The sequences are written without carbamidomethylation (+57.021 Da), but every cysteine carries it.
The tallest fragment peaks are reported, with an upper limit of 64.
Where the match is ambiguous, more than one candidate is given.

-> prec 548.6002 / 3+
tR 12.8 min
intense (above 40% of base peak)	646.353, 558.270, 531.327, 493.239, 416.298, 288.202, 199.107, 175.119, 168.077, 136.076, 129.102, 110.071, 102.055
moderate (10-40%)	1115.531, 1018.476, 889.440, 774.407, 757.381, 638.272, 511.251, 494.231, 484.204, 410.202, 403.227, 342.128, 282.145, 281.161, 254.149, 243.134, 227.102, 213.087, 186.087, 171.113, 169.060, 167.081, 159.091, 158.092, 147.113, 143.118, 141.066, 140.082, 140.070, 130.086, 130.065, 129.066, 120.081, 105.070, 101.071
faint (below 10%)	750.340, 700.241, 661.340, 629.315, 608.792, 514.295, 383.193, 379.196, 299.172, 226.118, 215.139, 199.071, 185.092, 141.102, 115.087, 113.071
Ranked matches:
  QGIETPEDQN[Deamidated]DLRK: 99%
PTMs: deamidation on N10
Molecular formula: C67H110N20O28
Calculated monoisotopic mass: 1642.7798 Da
Mass error: -0.7 ppm
Explained intensity: 49%
Cleavages seen: 11 of 13
Protein: Splicing factor 1 (SF1, Q15637)
Location: 228-241
Organism: Homo sapiens
Observed mass: 1642.779 Da
Order taken from the database: Q1-G2, L12-R13
Peak assignments: 101.071: a1; 102.055: imm E; 129.102: y1-18; 130.086: y1-17; 147.113: y1; 158.092: a2; 168.077: b2-18; 169.060: b2-17; 186.087: b2; 281.161: b3-18; 282.145: b3-17; 299.172: b3; 342.128: internal PED; 379.196: y6-17^2+; 410.202: b4-18; 416.298: y3; 511.251: b5-18; 514.295: y4-17; 531.327: y4; 558.270: y9^2+; 608.792: y10^2+; 646.353: y5; 700.241: internal PEDQN[Deamidated]D; 757.381: y6-17; 774.407: y6; 889.440: y7; 1018.476: y8; 1115.531: y9

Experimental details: Organism of origin: Homo sapiens. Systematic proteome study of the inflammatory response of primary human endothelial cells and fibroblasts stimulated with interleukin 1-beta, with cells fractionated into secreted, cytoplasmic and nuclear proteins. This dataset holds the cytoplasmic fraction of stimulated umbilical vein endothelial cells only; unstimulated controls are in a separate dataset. Protease for the digest: trypsin. Ion dissociation was performed by HCD.